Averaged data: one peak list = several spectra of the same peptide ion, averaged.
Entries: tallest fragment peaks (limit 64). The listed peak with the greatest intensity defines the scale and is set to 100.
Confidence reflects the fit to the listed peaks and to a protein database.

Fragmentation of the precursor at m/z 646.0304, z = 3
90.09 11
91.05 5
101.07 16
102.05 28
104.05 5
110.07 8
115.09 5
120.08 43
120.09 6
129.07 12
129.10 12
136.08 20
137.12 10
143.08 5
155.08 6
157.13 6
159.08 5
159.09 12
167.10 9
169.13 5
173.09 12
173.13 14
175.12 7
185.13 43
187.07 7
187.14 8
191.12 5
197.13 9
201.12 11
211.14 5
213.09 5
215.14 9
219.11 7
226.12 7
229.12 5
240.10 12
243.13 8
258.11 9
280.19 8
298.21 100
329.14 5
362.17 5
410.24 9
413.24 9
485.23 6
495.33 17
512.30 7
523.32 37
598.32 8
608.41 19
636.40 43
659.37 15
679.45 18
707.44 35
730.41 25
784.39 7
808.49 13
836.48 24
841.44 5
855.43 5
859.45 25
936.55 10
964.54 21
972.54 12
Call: R(+10.01)AATILAEQLEAFVDLR(+10.01), very high, 99%
Modifications: a heavy SILAC label on R1 and a heavy SILAC label on R17
Monoisotopic mass: 1935.0692 Da
Share of listed intensity explained: 77%
Bonds covered: 13 of 16
Protein match: DNA-directed RNA polymerase subunit alpha (rpoA, P0A7Z4)
Residues: 219-235
Organism: Escherichia coli
Order not fixed by the main ion series: R1-T4
Ion assignments: 298.21 (y2); 185.13 (y1); 120.08 (imm F); 636.40 (b6); 523.32 (b5); 707.44 (b7); 102.05 (imm E); 730.41 (y6); 859.45 (y7); 836.48 (b8); 964.54 (b9); 608.41 (a6); 679.45 (a7); 495.33 (a5); 101.07 (imm Q); 659.37 (y5); 808.49 (a8); 240.10 (int. EQ-H2O); 972.54 (y8); 173.09 (int. AT); 201.12 (int. DL-CO); 936.55 (a9); 197.13 (int. TI-H2O); 258.11 (int. EQ); 413.24 (y3); 215.14 (int. TI); 410.24 (b4); 187.14 (int. TI-CO); 243.13 (int. LE); 219.11 (int. AF); 512.30 (y4); 155.08 (int. AT-H2O); 329.14 (int. AEQ); 841.44 (y7-H2O); 143.08 (int. AA); 362.17 (int. FVD); 115.09 (int. AA-CO); 229.12 (int. DL); 191.12 (int. AF-CO)

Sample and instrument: Origin (species): Escherichia coli. Note that fragmentation was by HCD.